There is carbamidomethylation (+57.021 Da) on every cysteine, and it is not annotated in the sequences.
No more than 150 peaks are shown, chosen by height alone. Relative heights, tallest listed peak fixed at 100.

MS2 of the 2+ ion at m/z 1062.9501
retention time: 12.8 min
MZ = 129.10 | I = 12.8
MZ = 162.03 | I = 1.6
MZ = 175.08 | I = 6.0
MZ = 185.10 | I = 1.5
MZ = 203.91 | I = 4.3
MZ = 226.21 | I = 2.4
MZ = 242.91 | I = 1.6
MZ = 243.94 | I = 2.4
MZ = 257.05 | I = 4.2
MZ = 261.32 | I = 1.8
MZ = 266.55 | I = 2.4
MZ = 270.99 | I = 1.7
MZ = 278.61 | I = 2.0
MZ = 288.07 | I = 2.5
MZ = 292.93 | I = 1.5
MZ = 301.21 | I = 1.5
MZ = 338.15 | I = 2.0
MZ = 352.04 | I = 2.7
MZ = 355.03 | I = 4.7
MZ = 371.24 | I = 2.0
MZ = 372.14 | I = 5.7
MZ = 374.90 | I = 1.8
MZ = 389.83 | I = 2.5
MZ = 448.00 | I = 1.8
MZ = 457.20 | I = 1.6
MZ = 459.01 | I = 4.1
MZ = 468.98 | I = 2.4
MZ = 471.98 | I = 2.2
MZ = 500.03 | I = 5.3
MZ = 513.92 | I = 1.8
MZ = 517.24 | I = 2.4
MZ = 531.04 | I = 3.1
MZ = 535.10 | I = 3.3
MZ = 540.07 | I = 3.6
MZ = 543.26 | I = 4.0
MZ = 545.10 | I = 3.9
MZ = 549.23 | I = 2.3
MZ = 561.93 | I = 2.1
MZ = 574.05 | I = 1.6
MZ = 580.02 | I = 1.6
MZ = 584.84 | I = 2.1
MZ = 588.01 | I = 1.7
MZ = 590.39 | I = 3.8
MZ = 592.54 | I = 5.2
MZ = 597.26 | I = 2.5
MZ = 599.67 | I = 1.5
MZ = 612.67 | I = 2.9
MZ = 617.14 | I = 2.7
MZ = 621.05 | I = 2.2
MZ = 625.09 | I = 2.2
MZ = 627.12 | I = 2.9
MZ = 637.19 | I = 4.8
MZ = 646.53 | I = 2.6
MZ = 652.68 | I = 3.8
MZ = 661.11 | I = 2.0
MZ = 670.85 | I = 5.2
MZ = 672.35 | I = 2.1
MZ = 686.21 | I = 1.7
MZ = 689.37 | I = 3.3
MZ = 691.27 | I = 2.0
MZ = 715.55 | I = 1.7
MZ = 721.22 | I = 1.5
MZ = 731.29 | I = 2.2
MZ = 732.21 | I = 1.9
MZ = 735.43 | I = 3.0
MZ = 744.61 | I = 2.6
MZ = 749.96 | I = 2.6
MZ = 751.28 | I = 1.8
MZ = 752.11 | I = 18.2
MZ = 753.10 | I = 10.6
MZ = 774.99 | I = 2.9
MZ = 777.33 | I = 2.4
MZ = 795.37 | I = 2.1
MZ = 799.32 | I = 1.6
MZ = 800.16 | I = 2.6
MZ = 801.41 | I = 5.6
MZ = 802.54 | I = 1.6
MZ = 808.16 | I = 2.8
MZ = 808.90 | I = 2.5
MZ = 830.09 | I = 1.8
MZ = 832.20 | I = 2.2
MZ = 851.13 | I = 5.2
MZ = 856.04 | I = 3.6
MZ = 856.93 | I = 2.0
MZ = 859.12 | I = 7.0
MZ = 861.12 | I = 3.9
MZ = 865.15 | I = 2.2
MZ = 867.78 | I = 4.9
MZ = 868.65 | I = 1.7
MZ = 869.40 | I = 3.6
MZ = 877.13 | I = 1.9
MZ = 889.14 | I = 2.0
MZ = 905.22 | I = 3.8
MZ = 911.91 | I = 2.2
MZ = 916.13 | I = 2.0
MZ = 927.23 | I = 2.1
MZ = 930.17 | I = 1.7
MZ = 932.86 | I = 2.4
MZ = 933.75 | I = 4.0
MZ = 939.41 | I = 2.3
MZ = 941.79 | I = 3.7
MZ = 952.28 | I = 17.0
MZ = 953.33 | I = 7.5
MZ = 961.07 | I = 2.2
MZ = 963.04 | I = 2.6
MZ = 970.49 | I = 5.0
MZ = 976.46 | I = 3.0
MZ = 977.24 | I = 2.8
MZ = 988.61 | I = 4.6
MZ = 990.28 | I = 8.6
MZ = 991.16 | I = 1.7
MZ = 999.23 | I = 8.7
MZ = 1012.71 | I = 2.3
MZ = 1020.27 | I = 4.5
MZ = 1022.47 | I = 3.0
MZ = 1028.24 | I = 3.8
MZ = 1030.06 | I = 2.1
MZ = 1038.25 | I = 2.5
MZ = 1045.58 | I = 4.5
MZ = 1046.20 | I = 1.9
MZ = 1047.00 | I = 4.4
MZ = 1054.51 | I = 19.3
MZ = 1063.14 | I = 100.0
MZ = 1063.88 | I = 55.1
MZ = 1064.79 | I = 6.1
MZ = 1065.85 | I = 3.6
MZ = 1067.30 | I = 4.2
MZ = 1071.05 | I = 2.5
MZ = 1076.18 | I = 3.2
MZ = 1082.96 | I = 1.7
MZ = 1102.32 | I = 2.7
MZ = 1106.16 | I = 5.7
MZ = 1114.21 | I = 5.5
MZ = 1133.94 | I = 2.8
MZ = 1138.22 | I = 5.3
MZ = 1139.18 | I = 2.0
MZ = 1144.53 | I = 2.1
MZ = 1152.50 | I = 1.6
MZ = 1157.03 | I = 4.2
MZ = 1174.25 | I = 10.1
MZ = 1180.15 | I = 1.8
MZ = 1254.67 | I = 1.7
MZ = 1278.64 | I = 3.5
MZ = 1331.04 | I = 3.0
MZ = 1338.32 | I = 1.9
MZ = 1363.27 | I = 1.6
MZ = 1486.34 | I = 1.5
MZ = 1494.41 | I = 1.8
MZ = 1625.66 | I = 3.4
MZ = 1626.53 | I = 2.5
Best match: AGNEKDEDQADTVGCCSLR, 99%
Calculated monoisotopic mass: 2123.8848 Da | Precursor error: +0.4 ppm | Matched intensity: 22% | Cleavages seen: 15 of 18 | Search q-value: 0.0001 | Observed mass: 2123.886 Da
What each peak is: 175.08 is y1+ | 288.07 is y2+ | 374.90 is y3+ | 535.10 is y4+ | 752.11 is y6+ | 851.13 is y7+ | 952.28 is y8+ | 1067.30 is y9+ | 1138.22 is y10+ | 691.27 is y12++ | 1625.66 is y14+ | 999.23 is y17++ | 129.10 is b2+ | 242.91 is b3+ | 372.14 is b4+ | 500.03 is b5+ | 859.12 is b8+ | 270.99 is y2-NH3+ | 355.03 is b4-NH3+ | 471.98 is a5+ | 990.28 is y17-H2O++ or y17-NH3++ | 753.10 is y6+ 13C | 953.33 is y8+ 13C | 1139.18 is y10+ 13C | 1626.53 is y14+ 13C

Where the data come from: Species listed for the study: Drosophila melanogaster and Homo sapiens. Conditions of this sample: strain: S2. Digest: trypsin. The instrument used was Orbitrap Fusion. The fragment scans are low resolution (about ±0.5 m/z).